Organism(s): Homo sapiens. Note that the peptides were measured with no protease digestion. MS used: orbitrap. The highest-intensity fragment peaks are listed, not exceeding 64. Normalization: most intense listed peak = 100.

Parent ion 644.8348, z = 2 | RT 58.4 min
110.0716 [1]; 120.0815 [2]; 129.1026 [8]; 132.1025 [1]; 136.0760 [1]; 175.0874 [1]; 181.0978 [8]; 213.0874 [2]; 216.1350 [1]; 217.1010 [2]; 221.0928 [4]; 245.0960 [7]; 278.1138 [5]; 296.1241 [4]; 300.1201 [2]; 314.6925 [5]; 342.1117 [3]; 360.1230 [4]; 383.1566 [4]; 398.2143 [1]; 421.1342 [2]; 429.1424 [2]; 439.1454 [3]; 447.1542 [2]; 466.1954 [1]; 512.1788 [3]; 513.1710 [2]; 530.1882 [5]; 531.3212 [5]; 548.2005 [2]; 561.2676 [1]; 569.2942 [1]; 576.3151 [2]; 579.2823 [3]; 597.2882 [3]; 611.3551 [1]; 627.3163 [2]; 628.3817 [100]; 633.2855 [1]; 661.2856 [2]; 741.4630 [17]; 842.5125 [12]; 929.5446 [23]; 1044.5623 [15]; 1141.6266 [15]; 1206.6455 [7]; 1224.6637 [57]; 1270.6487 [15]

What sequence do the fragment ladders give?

The precursor is at m/z 644.8348, its charge is 2+, and its neutral mass is 1287.655 Da.

y ladder (C-terminus first), start = water + proton (19.018):
y1 132.1025: +113.0847 = L/I
y? 531.3212: +399.2187 = a gap of unknown composition
y? 628.3817: +97.0605 = P
y? 741.4630: +113.0813 = L/I
y? 842.5125: +101.0495 = T
y? 929.5446: +87.0321 = S
y? 1044.5623: +115.0177 = D
y? 1141.6266: +97.0643 = P
From the last y ion up to MH+: 147.04 = M(+15.99)

We read the b series from the N-terminus, starting from a proton (1.007):
b2 245.0960: +244.0887 = a gap that may be D + E, or M(+15.99) + P (this step gives no order)
b3 360.1230: +115.0270 = D
b4 447.1542: +87.0312 = S
b5 548.2005: +101.0463 = T
b6 661.2856: +113.0851 = L/I

Reading, N- to C-terminus: M(+15.99)PDSTLP<399.2187>L (unresolved stretches are given as masses). Each L may be isoleucine.

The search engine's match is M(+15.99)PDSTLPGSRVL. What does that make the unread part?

- GSRV: calculated 399.223, observed 399.2187
Total: 1287.649 Da calculated, 1287.655 Da from the precursor.

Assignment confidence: secure, 99%
Fragment ions:
y1: 132.1025
b2-CH4SO: 181.0978
int(PD): 213.0874
a2: 217.1010
b2: 245.0960
b3-CH4SO: 296.1241
int(PDS): 300.1201
y6++: 314.6925
b3-H2O: 342.1117
b3: 360.1230
b4-CH4SO: 383.1566
int(PGSR): 398.2143
b4-H2O: 429.1424
b4: 447.1542
b5-H2O: 530.1882
y5: 531.3212
b5: 548.2005
b11++: 579.2823
b6-CH4SO: 597.2882
y6-NH3: 611.3551
y6: 628.3817
b6: 661.2856
y7: 741.4630
y8: 842.5125
y9: 929.5446
y10: 1044.5623
y11: 1141.6266